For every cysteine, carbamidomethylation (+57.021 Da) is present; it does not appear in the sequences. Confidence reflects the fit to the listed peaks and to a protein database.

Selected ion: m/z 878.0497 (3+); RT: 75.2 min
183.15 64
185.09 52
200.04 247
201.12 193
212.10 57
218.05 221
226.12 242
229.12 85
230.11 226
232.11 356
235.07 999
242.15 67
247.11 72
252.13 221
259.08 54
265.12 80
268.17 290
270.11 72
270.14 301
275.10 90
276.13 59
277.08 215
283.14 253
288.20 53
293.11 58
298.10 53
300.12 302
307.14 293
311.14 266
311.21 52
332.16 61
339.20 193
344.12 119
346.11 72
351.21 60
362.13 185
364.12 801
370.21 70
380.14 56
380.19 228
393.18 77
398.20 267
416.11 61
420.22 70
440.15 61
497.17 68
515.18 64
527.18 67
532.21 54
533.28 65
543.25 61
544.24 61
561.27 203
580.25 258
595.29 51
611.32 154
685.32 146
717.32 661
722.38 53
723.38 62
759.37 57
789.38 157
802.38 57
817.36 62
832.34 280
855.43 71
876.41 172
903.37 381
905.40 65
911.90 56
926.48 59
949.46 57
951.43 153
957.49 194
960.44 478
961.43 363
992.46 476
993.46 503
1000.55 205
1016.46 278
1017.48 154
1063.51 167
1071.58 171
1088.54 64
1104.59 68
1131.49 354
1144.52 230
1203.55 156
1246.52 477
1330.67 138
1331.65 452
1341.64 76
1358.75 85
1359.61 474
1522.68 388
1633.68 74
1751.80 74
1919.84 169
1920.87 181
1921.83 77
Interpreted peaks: 235.07 [b2]; 252.13 [PAT-H2O internal]; 268.17 [VPA internal]; 270.14 [PAT internal]; 300.12 [b3-CH4SO]; 307.14 [y2]; 346.11 [b3-H2O]; 362.13 [EYS-H2O internal]; 364.12 [b3]; 380.14 [EYS internal]; 393.18 [TQY internal]; 398.20 [PATQ internal]; 420.22 [y3]; 440.15 [M[Oxidation]EY internal]; 527.18 [b4]; 561.27 [PATQY internal]; 580.25 [y4]; 717.32 [y5]; 817.36 [y13-NH3++]; 832.34 [y6]; 903.37 [y7]; 911.90 [y15++]; 951.43 [y16-H2O++]; 960.44 [y16++]; 1016.46 [y8]; 1131.49 [y9]; 1246.52 [y10]; 1359.61 [y11]; 1522.68 [y12]; 1633.68 [y13-NH3]; 1751.80 [y14]; 1919.84 [y16]
Best match: SM[Oxidation]EYSVPATQYLDDLADHCLCK - high
Mods: oxidation on M2 | Mass error: -0.7 ppm | Backbone bonds with an ion: 17 of 21 | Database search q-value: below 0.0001 | Protein's organism: Dreissena polymorpha | Observed mass: 2631.127 Da | Order taken from the database: S1-M2, S5-V6, T9-Q10, C21-K22

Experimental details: organism=Dreissena polymorpha. The digesting enzyme was trypsin. The data come from Q Exactive HF.